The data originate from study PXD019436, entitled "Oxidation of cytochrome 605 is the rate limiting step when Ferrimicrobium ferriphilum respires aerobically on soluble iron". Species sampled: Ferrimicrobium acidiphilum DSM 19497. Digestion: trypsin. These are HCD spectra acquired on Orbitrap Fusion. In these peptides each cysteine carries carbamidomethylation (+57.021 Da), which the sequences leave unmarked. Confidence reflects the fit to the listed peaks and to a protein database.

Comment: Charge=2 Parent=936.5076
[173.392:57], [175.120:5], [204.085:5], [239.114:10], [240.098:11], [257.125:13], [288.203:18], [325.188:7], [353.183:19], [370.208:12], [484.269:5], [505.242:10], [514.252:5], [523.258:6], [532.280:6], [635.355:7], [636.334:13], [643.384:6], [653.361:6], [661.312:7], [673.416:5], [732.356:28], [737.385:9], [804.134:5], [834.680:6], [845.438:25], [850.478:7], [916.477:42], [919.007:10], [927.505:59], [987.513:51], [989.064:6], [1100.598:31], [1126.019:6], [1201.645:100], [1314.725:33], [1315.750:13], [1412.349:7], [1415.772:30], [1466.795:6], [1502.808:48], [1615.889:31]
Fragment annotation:
175.120,y1 +R
288.203,y2 +L
532.280,y4 +ED
661.312,y5 +E
732.356,y6 +A
845.438,y7 +I
916.477,y8 +A
987.513,y9 +A
1100.598,y10 +L
1201.645,y11 +T
1314.725,y12 +I
1415.772,y13 +T
1502.808,y14 +S
1615.889,y15 +L
257.125,b2 +QQ
370.208,b3 +L
239.114,b2-H2O
240.098,b2-NH3
353.183,b3-NH3
653.361,b6-H2O
927.505,parent-H2O²⁺
Candidates:
#1 QQLSTITLAAIAEEDLR, almost certain
Mods: none; Molecular formula: C80H138N22O29; Calculated mass: 1871.0000 Da; Mass error: +0.3 ppm; Explained intensity: 74%; Bond coverage: 14 of 16; From protein: HTH-type transcriptional regulator IscR (iscR, A0A0D8FUL1); Protein positions: 123-139; Species: Ferrimicrobium acidiphilum